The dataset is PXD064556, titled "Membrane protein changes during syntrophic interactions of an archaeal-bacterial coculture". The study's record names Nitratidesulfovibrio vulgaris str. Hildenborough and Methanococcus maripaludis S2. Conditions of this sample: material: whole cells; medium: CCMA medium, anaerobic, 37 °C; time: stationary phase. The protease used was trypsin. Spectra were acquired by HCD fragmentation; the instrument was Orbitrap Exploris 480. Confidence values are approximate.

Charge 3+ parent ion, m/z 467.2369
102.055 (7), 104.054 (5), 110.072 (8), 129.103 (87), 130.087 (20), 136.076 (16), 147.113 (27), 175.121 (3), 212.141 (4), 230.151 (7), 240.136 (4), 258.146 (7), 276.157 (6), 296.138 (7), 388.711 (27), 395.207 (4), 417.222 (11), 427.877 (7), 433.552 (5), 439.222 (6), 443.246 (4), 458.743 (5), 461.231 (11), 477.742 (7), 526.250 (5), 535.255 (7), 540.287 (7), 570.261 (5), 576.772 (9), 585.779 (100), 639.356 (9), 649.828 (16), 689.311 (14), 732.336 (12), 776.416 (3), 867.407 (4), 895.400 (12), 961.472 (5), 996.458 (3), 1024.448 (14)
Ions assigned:
585.779	y9²⁺
129.103	y1-H2O
147.113	y1
130.087	y1-NH3
649.828	y10²⁺
136.076	imm Y
461.231	prec-H2O³⁺
576.772	y9-H2O²⁺
102.055	imm E
258.146	y2-H2O
535.255	y8²⁺
477.742	y7²⁺
230.151	b2
439.222	y3
276.157	y2
526.250	y8-H2O²⁺
570.261	y4
433.552	y10³⁺
104.054	imm M
212.141	b2-H2O
Matches:
1) TKTDRDIMYEK - secure
PTMs: none; Chemical formula: C59H98N16O21S; Calculated monoisotopic mass: 1398.6813 Da; Precursor mass error: +5.4 ppm; Matched intensity: 69%; Cleavages seen: 8 of 10; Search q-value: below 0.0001; From protein: Transcriptional regulator, TetR family (DVU_1690, Q72BE6); Precursor neutral mass: 1398.689 Da; Residues whose order the peaks leave open: R5-I7
Apparently also in the isolation window: TGHVMYVK (2+), giving b3 296.138, b4 395.207, y4 540.287, y5 639.356, b6 689.311, y6 776.416